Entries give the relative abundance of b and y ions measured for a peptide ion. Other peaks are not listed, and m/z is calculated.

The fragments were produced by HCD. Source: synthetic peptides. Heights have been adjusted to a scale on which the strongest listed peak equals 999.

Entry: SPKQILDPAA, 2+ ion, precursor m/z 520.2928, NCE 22
1) 782.441 (999) b7
2) 258.145 (819) y3
3) 475.769 (619) b9²⁺
4) 440.250 (569) b8²⁺
5) 667.414 (310) b6
6) 373.172 (270) y4
7) 554.330 (100) b5
8) 391.724 (90) b7²⁺
9) 486.256 (40) y5
10) 441.246 (30) b4
11) 161.092 (20) y2
12) 185.092 (20) b2
13) 313.187 (20) b3
14) 476.777 (20) y9²⁺
15) 599.340 (20) y6
16) 855.493 (20) y8
17) 950.531 (20) b9
18) 727.398 (10) y7

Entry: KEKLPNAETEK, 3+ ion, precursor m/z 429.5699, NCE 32
1) 788.378 (999) y7
2) 577.283 (749) y5
3) 147.113 (624) y1
4) 258.145 (527) b2
5) 377.203 (527) y3
6) 691.326 (472) y6
7) 394.693 (402) y7²⁺
8) 506.246 (402) y4
9) 499.324 (305) b4
10) 901.463 (222) y8
11) 276.155 (153) y2
12) 386.240 (111) b3
13) 579.804 (111) y10²⁺
14) 570.798 (83) b10²⁺

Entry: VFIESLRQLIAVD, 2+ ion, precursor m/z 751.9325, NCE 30
1) 1270.752 (999) b11
2) 1086.631 (889) b9
3) 487.277 (739) b8²⁺
4) 1199.715 (689) b10
5) 247.144 (639) b2
6) 543.819 (579) b9²⁺
7) 233.113 (529) y2
8) 973.547 (500) b8
9) 530.318 (350) y5
10) 1143.637 (250) y10
11) 1256.721 (230) y11
12) 304.150 (170) y3
13) 1014.594 (170) y9
14) 600.361 (160) b10²⁺
15) 845.488 (130) b7
16) 360.228 (110) b3
17) 814.478 (100) y7
18) 489.271 (80) b4
19) 635.880 (80) b11²⁺
20) 417.234 (60) y4
21) 927.562 (40) y8
22) 134.045 (30) y1

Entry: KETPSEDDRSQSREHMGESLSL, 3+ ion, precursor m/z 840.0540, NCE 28
1) 1080.485 (999) y19²⁺
2) 1131.009 (683) y20²⁺
3) 866.408 (421) y15²⁺
4) 1195.530 (368) y21²⁺
5) 219.134 (263) y2
6) 359.193 (210) b3
7) 808.894 (210) y14²⁺
8) 787.347 (158) b7
9) 258.145 (105) b2
10) 1150.514 (105) b20²⁺
11) 957.424 (53) b16²⁺
12) 1031.958 (53) y18²⁺
13) 1050.456 (53) b18²⁺

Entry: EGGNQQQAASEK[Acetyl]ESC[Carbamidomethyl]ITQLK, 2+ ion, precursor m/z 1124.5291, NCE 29
1) 1364.673 (999) y11
2) 489.303 (819) y4
3) 1435.710 (699) y12
4) 1506.747 (609) y13
5) 849.450 (599) y7
6) 1148.598 (480) y9
7) 978.492 (470) y8
8) 486.194 (320) b5
9) 1277.641 (320) y10
10) 260.197 (280) y2
11) 762.418 (250) y6
12) 1634.805 (230) y14
13) 388.255 (210) y3
14) 602.387 (210) y5
15) 813.349 (190) b8
16) 614.253 (180) b6
17) 358.136 (170) b4
18) 884.386 (170) b9
19) 147.113 (140) y1
20) 742.311 (140) b7
21) 971.418 (40) b10
22) 1100.460 (30) b11